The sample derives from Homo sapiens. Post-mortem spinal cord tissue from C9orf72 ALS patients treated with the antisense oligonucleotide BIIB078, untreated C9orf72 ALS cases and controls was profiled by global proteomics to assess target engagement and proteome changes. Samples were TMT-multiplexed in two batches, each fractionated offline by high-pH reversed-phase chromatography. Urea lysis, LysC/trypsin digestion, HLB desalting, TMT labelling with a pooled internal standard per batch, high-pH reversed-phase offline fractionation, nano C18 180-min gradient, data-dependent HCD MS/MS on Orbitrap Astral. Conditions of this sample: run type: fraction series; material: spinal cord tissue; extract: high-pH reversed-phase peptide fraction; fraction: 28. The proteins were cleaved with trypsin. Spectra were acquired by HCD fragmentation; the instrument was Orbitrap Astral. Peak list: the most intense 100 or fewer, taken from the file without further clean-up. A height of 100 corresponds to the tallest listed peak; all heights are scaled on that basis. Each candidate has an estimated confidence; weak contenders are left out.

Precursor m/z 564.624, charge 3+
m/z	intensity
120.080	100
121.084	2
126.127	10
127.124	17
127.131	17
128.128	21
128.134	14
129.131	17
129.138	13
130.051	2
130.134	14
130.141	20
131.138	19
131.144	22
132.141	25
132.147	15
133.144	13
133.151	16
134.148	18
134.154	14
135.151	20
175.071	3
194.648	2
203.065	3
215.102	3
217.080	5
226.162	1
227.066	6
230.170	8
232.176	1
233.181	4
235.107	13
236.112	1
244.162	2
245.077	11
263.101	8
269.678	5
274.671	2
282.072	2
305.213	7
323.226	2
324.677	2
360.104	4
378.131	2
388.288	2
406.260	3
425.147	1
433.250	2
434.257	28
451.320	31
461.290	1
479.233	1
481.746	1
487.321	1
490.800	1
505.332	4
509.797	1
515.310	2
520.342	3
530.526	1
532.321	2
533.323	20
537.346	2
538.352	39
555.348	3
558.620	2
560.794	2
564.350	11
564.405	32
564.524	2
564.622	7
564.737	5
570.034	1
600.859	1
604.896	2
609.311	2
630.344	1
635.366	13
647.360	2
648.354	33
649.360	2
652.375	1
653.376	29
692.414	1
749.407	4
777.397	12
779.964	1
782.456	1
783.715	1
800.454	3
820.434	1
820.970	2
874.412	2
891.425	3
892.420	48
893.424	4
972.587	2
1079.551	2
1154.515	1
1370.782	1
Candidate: (+304.21)-EVDEDFDSK(+304.21) (prob. 0.99)
Chemical formula: C61[13C]14H116N12[15N]4O27 | Matched intensity: 86% | Bonds covered: 8 of 8 | From protein: EF-hand domain-containing protein D2 (EFHD2, Q96C19) | Location: 139-147 | Protein's organism: Homo sapiens | Neutral mass: 1690.850 Da
Matched peaks:
451.320 → y1
226.162 → y1 2+
538.352 → y2
269.678 → y2 2+
653.376 → y3
800.454 → y4
434.257 → b1
533.323 → b2
648.354 → b3
777.397 → b4
892.420 → b5
1154.515 → b7
520.342 → y2-H2O
635.366 → y3-H2O
515.310 → b2-H2O
630.344 → b3-H2O
874.412 → b5-H2O
406.260 → a1
505.332 → a2
558.620 → parent-H2O 3+
564.622 → parent 3+
175.071 → int(DS-CO)
203.065 → int(DS)
215.102 → int(VD)
217.080 → int(DE-CO)
227.066 → int(DE-H2O)
235.107 → int(DF-CO)
245.077 → int(DE)
263.101 → int(DF)
360.104 → int(DED)
378.131 → int(DFD)
120.080 → immonium F
305.213 → intact tag
126.127 → reporter ion
127.124 → reporter ion
127.131 → reporter ion
128.128 → reporter ion
128.134 → reporter ion
129.131 → reporter ion
129.138 → reporter ion
130.134 → reporter ion
130.141 → reporter ion
131.138 → reporter ion
131.144 → reporter ion
132.141 → reporter ion
132.147 → reporter ion
133.144 → reporter ion
133.151 → reporter ion
134.148 → reporter ion
134.154 → reporter ion
135.151 → reporter ion
121.084 → immonium F isotope
236.112 → int(DF-CO) isotope
649.360 → b3 isotope
893.424 → b5 isotope